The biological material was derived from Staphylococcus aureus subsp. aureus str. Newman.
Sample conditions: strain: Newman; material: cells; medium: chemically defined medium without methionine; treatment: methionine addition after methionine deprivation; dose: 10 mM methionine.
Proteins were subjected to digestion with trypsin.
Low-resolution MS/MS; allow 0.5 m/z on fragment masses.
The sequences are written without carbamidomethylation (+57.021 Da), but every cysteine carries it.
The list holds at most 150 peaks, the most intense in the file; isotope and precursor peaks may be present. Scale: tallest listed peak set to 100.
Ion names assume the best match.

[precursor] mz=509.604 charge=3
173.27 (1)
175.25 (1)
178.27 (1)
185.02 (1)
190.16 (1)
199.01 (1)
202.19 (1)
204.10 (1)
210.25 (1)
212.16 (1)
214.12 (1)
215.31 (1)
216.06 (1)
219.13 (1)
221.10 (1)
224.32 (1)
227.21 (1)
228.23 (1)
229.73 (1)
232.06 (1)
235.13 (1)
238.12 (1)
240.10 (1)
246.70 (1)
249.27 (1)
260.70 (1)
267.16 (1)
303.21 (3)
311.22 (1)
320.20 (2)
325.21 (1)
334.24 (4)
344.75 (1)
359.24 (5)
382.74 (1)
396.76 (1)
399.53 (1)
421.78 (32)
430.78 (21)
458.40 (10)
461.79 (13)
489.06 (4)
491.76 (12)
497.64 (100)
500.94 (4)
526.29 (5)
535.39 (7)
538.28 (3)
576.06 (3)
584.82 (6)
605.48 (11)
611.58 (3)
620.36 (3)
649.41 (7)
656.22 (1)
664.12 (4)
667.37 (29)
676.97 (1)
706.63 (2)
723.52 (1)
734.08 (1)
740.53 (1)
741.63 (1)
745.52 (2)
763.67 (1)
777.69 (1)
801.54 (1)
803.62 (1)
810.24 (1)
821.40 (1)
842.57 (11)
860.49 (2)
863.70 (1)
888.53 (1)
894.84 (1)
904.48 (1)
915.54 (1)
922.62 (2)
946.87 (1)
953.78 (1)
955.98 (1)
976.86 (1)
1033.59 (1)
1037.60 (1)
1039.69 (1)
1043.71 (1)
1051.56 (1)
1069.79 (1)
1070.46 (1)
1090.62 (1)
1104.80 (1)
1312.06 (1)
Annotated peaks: 359.24 y3 +ALR, 458.40 y4 +V, 605.48 y5 +F, 303.21 y5(2+), 430.78 y8(2+) +PGT, 538.28 b5, 667.37 b6 +E, 334.24 b6(2+), 922.62 b9 +PGT, 461.79 b9(2+), 535.39 b10(2+) +F, 584.82 b11(2+) +V, 620.36 b12(2+) +A, 842.57 y8-H2O, 421.78 y8-H2O(2+), 649.41 b6-H2O, 526.29 b10-H2O(2+), 576.06 b11-H2O(2+), 611.58 b12-H2O(2+)
Hits:
* EHGTIEPGTFVALR, 99%
Modifications: none; Chemical formula: C68H107N19O21; Theoretical neutral mass: 1525.7889 Da; Cleavages seen: 6 of 13; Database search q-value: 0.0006; Source protein: Uncharacterized protein (NWMN_0347, A0A0H3K6W6); Location: 119-132; Observed mass: 1525.790 Da